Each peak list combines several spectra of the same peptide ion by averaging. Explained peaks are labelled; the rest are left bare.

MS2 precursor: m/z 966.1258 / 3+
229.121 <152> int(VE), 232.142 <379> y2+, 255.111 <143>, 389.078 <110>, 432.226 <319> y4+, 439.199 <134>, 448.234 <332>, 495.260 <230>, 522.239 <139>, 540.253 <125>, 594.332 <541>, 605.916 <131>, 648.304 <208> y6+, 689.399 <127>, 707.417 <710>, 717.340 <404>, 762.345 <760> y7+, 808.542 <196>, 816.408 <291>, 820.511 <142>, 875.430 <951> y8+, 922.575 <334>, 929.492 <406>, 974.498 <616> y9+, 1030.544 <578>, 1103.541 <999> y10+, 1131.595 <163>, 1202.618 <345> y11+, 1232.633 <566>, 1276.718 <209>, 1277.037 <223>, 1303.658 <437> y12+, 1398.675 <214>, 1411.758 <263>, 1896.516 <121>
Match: (succ)-AYRPGDVLTTM(ox)SGQTVEVLNTDAEGR
Estimated confidence: 0.90
Runners-up: -
Calculated monoisotopic mass: 2895.3556 Da
Share of listed intensity explained: 43%
Protein: Cytosol aminopeptidase (pepA, P68767)
Residues whose order the peaks leave open: A1-Q14, T21-D22, A23-E24, G25-R26

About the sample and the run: Source organism: Escherichia coli. The fragments were produced by HCD.